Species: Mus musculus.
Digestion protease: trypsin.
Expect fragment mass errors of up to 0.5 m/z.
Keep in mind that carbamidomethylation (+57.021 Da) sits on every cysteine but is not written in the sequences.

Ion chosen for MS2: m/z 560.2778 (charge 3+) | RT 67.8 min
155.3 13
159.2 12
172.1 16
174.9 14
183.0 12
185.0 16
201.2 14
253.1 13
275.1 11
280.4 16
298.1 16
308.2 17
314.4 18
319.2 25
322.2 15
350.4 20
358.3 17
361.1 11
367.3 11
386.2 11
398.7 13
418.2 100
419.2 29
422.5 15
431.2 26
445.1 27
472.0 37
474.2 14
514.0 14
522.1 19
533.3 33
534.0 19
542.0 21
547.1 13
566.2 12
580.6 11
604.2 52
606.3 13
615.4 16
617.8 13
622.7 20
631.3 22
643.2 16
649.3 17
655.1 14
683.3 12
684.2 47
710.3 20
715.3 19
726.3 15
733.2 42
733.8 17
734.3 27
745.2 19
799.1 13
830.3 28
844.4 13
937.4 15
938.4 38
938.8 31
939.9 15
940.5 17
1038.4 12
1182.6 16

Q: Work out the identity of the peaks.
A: 174.9 = y1 +R; 319.2 = y3 +GS; 418.2 = y4 +V; 533.3 = y5 +D; 604.2 = y6 +A; 733.2 = y7 +E; 367.3 = y7++; 937.4 = y9 +GF; 617.8 = y12++ +PTV; 445.1 = b4; 542.0 = b5 +P; 643.2 = b6 +T; 322.2 = b6++; 799.1 = b8 +VG; 631.3 = b12++; 419.2 = y4 isotope

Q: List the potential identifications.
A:
  MNKAPTVGFEADVGSR: confident